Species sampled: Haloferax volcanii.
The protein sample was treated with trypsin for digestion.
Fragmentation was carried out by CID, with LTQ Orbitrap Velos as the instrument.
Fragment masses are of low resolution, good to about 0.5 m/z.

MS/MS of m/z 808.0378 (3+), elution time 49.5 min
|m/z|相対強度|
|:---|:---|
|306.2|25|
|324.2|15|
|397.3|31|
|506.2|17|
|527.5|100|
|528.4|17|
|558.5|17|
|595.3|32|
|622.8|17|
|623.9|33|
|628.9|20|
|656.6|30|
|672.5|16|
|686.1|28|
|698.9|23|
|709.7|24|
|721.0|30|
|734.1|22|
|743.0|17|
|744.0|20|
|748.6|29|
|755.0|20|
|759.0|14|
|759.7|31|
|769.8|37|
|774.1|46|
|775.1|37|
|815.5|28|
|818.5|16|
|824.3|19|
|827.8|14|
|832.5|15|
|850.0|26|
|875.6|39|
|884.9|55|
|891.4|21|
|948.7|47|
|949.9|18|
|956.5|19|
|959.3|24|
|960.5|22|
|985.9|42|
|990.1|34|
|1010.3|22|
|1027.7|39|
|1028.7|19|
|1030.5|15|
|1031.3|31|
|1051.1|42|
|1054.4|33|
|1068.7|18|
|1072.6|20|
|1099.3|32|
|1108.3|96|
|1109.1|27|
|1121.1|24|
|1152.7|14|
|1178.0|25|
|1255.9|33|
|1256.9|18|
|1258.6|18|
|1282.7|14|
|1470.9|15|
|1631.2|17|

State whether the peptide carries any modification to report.
No, none.

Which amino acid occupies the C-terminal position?
Residue: arginine (R).

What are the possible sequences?
1. HADEAAADRDDLDAYHEPLAAR, confident, 99%

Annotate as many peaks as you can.
y5 (527.5); y6 (656.6); y7++ (397.3); y8 (956.5); y9 (1027.7); y11 (1255.9); y12++ (686.1); y18++ (985.9); b3 (324.2); b6 (595.3); b14++ (734.1); b15++ (815.5); b17++ (948.7); b3-H2O (306.2); y5 isotope (528.4); y9 isotope (1028.7); y11 isotope (1256.9)

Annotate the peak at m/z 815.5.
m/z 815.5 is labelled b15++, which refers to the first 15 residues (HADEAAADRDDLDAY), charge 2+.

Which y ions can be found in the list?
y5, y6, y7, y8, y9, y11, y12 and y18.

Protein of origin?
Uncharacterized protein (JK351_00110, A0A8T5C6J5), residues 152 to 173 (not unique: other genes encoding it, 2).